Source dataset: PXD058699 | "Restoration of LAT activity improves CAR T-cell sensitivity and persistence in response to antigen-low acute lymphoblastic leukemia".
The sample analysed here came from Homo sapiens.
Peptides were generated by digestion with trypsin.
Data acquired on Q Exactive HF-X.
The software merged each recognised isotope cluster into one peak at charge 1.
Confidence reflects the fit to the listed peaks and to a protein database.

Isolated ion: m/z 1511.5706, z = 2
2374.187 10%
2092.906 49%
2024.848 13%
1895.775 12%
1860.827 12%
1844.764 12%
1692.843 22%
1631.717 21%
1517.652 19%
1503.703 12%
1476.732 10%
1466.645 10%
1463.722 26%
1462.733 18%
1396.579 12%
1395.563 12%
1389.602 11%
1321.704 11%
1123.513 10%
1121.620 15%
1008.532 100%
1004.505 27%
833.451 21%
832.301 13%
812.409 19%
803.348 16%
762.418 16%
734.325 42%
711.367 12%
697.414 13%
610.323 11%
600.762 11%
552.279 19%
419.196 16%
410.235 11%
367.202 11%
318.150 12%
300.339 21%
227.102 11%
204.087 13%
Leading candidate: DDGELGGNFLHSFQNDNYS(+79.97)PSMTMS(+79.97)V
Assignment confidence: long shot, 35%
Other contenders: DDGELGGNFLHSFQNDNYS(+79.97)PSMT(+79.97)MSV (long shot, 10%); DDGELGGNFLHSFQNDNYS(+79.97)PS(+79.97)MTMSV (long shot, 5%); DDGELGGNFLHSFQNDNY(+79.97)SPSMTMS(+79.97)V (long shot, 5%); none of these (toss-up, 45%)
Too few site-determining ions to place the modification firmly.
Neutral mass: 3021.127 Da
Fragment annotation for the first candidate:
832.301 → y7
1389.602 → b13
1517.652 → b14
1631.717 → b15
318.150 → y3-H3PO4
419.196 → y4-H3PO4
734.325 → y7-H3PO4